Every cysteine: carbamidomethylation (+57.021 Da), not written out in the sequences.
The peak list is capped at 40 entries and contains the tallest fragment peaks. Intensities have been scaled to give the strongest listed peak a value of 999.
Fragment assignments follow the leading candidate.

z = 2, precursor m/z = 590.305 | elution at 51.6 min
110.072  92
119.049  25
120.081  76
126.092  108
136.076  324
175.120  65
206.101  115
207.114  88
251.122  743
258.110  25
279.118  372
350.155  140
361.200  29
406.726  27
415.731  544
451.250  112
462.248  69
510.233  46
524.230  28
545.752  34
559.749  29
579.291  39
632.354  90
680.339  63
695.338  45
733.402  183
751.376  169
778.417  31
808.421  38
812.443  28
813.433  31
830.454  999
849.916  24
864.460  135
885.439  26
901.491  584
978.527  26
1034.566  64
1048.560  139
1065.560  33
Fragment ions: [(120.081, "imm(F)"), (126.092, "imm(K(ac)-NH3)"), (175.120, "y(1)"), (251.122, "a(2)"), (279.118, "b(2)"), (350.155, "b(3)"), (361.200, "y(2)"), (406.726, "y(6)-H2O++"), (415.731, "y(6)++"), (451.250, "y(7)++"), (462.248, "y(3)"), (632.354, "y(4)"), (733.402, "y(5)"), (812.443, "y(6)-H2O"), (813.433, "y(6)-NH3"), (830.454, "y(6)"), (901.491, "y(7)"), (1048.560, "y(8)")]
Candidate: MFAPTK(ac)TWR
Confidence in the match: 99%
Formula: C55H82N14O13S
Calculated monoisotopic mass: 1178.5907 Da
Matched intensity: 74%
Precursor neutral mass: 1178.595 Da
Residues the ladder does not order: none

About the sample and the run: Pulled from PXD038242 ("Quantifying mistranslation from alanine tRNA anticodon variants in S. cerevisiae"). Sample from Saccharomyces cerevisiae. The study measures how much alanine is wrongly incorporated into yeast proteins when cells express one of 57 alanine tRNAs with altered anticodons. Each strain carries a single-copy plasmid with one tRNA variant under doxycycline induction, and the proteome is analysed by LC-MS/MS to detect substitutions of the codon-specified amino acid by alanine. Experimental condition: material: cells; medium: medium lacking leucine and uracil. Digestion of the proteins employed trypsin. The spectra come from Orbitrap Eclipse, and fragmentation was by HCD.